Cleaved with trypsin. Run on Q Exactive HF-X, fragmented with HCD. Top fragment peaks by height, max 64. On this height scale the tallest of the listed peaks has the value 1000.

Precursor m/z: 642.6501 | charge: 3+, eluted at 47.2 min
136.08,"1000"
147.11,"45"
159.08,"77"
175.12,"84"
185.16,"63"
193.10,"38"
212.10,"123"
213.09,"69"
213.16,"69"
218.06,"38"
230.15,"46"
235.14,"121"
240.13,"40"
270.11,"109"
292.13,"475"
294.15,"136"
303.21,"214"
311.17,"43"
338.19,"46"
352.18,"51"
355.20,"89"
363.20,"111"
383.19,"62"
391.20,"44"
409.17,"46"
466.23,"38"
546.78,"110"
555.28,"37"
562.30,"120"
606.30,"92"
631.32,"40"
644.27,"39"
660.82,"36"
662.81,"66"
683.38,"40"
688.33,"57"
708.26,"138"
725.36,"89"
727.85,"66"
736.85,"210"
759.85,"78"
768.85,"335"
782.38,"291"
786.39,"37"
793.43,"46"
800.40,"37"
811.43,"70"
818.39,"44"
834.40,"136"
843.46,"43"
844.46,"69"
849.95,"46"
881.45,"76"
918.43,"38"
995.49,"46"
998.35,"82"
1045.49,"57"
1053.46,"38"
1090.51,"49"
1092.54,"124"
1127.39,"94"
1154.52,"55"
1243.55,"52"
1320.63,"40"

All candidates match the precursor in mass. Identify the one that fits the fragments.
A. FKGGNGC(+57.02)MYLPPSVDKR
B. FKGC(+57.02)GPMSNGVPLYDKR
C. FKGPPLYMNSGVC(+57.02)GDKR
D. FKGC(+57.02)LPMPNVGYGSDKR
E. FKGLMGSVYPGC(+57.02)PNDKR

Option: D; peptide: FKGC(+57.02)LPMPNVGYGSDKR.

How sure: 99%
Explained peaks: 136.08: Imm-Y, 782.38: y7, 303.21: y2, 834.40: b7, 1092.54: y10, 212.10: int. PN, 562.30: y5, 546.78: y10 2+, 606.30: b5, 725.36: y6, 175.12: y1, 881.45: y8, 1045.49: b9, 352.18: b6 2+, 995.49: y9, 311.17: int. PNV, 1320.63: y12, 218.06: int. GC(+57.02), 466.23: b8 2+, 660.82: y12 2+